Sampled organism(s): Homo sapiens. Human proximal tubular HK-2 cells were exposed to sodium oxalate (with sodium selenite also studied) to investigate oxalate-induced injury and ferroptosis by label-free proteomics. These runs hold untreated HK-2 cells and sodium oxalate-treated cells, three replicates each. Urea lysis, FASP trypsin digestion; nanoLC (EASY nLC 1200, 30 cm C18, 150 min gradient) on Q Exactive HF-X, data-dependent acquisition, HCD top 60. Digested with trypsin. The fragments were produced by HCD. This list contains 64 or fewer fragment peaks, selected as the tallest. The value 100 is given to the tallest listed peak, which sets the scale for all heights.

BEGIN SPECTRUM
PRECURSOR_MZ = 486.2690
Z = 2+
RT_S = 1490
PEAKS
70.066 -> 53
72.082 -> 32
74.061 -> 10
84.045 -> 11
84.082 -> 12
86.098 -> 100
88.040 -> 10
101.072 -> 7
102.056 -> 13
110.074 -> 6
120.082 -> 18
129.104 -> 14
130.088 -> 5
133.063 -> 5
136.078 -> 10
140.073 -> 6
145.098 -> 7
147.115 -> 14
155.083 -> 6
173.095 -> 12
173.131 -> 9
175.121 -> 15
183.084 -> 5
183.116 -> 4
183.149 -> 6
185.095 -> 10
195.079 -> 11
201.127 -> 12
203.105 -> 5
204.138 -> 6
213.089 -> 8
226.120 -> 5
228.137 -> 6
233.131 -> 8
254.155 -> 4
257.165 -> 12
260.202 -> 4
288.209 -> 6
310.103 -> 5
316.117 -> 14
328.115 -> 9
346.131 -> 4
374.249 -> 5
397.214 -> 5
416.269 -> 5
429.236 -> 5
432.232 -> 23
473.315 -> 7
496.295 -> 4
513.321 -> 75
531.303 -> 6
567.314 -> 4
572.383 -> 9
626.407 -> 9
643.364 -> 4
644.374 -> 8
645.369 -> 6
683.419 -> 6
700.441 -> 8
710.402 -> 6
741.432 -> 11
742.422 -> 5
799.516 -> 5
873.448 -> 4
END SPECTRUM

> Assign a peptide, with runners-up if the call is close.
ETDLPQIR [0.99]

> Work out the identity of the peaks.
y1 175.12 | y2 288.21 | y3 416.27 | y4 513.32 | y4 2+ 257.17 | y5 626.41 | y6 741.43 | b3 346.13 | y4-NH3 496.30 | b2-H2O 213.09 | b3-H2O 328.12 | a1 102.06 | a2 203.11 | internal PQ 226.12 | immonium P 70.07 | immonium T 74.06 | immonium E-H2O 84.05 | immonium L/I 86.10 | immonium D 88.04 | immonium Q 101.07